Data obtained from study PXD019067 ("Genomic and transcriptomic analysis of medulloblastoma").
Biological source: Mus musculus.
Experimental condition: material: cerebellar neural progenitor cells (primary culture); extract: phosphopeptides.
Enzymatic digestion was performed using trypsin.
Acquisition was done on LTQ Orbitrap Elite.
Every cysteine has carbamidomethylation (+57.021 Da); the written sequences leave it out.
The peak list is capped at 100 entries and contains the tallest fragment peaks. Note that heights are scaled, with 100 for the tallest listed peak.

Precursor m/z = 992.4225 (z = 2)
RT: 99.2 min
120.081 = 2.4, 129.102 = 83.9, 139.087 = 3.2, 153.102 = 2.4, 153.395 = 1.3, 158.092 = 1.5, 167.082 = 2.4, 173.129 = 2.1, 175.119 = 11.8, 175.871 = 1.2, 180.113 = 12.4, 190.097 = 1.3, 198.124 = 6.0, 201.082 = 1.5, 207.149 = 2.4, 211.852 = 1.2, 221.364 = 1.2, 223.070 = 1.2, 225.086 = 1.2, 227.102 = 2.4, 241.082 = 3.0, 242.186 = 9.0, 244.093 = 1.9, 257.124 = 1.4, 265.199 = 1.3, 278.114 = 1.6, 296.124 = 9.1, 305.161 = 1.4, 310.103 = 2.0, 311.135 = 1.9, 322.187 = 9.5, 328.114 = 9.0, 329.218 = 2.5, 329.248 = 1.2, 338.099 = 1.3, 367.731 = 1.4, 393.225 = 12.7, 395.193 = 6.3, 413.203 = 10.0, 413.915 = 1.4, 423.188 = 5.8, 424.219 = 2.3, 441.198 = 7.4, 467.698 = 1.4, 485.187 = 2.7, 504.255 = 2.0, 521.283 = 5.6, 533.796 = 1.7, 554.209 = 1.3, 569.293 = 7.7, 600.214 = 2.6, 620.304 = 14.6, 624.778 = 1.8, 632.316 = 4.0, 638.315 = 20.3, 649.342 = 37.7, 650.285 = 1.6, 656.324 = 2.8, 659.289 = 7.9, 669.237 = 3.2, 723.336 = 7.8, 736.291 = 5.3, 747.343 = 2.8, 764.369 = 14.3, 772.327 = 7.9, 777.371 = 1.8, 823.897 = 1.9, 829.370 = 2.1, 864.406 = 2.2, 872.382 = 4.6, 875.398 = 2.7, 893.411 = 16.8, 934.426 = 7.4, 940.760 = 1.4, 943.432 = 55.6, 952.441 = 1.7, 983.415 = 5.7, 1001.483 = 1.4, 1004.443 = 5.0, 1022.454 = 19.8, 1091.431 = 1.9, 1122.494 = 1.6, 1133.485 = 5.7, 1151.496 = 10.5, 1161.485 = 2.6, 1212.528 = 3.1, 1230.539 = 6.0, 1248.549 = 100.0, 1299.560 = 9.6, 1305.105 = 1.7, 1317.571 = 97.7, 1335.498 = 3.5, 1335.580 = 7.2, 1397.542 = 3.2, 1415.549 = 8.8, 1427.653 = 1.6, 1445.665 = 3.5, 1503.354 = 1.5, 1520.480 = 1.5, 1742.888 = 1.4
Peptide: (pyro)-QESLKS(ph)PEEEDQQAFR
P(correct): 0.99
Modifications: cyclisation to pyroglutamate on the N-terminus and phosphorylation on S6 | Precursor mass error: +2.3 ppm | Matched intensity: 72% | Backbone bonds with an ion: 14 of 15 | From protein: Nestin (Nes, Q6P5H2) | Species: Mus musculus | Residues whose order the peaks leave open: Q1-E2
Annotated peaks: 1248.55: y10, 1317.57: y11-H3PO4, 943.43: precursor-H3PO4 2+, 649.34: y5, 638.32: b6-H3PO4, 1022.45: y8, 893.41: y7, 764.37: y6, 393.23: y3, 175.12: y1, 1151.50: y9, 413.20: a4, 322.19: y2, 242.19: internal-LK, 328.11: b3, 1415.55: y11, 772.33: y12 2+, 659.29: y11-H3PO4 2+, 723.34: y12-H3PO4 2+, 569.29: b5, 441.20: b4, 1230.54: y10-H2O, 423.19: b4-H2O, 983.42: precursor-H2O 2+, 1133.49: y9-H2O, 521.28: y4, 736.29: b6, 1004.44: y8-H2O, 872.38: y14 2+, 632.32: y5-NH3, 1445.67: y12-H3PO4, 1335.50: b11, 1397.54: y11-H2O, 241.08: b2, 747.34: y6-NH3, 875.40: y7-H2O, 485.19: internal-PEEE, 600.21: internal-PEEED, 329.22: internal-SLK, 227.10: internal-PE, 120.08: immonium F, 864.41: b8-H3PO4, 310.10: b3-H2O, 504.26: y4-NH3, 1091.43: b9, 244.09: internal-DQ, 624.78: y10 2+, 1122.49: b10-H3PO4, 158.09: y1-NH3, 257.12: internal-QQ, 305.16: y2-NH3, 223.07: b2-H2O